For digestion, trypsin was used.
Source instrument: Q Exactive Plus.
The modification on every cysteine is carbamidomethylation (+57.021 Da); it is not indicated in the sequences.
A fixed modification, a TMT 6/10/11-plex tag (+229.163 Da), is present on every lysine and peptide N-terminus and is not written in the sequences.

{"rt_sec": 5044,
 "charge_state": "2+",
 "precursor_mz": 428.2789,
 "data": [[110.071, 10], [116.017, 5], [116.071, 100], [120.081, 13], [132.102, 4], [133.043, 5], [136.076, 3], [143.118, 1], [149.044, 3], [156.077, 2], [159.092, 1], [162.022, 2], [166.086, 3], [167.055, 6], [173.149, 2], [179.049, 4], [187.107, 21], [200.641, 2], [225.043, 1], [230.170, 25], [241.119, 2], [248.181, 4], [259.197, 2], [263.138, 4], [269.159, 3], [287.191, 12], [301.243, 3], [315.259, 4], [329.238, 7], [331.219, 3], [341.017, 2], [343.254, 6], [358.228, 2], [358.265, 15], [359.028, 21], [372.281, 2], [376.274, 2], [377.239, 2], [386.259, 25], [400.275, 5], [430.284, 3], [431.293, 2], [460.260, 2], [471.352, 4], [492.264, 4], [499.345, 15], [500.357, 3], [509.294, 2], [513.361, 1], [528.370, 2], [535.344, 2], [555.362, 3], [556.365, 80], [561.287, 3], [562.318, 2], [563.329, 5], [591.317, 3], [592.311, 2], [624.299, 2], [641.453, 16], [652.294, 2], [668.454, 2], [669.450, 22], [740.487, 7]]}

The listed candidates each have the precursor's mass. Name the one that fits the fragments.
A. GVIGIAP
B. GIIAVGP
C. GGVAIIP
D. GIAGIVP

A
Counting the matched b and y ions gives 8 for A, 5 for B, 3 for C and 4 for D.

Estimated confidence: highly likely
Fragment annotation: 116.071 y1; 187.107 y2; 230.170 tag ion; 259.197 a1; 287.191 b1; 358.265 a2; 386.259 b2; 471.352 a3; 499.345 b3; 528.370 a4; 556.365 b4; 641.453 a5; 669.450 b5; 740.487 b6